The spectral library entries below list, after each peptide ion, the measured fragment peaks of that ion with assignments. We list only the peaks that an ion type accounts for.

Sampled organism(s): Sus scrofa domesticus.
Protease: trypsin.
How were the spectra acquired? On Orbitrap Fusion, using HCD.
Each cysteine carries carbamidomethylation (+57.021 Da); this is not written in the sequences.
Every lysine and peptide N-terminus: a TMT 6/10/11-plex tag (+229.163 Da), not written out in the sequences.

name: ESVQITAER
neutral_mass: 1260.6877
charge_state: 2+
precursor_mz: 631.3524
mass/charge|Abundance|Annotation
1087.5714|0.11|b8
903.4863|0.20|y8
887.4941|0.10|b6
786.4525|0.12|b5
673.3713|0.39|b4
622.3414|0.11|parent-H2O++
545.3126|0.15|b3
446.2425|0.09|b2
359.2122|0.11|b1
331.2167|0.08|a1
230.1696|1.00|intact tag
175.1184|0.81|y1
158.0920|0.11|y1-NH3
102.0547|0.19|imm E
//
Confidence in the match: 0.99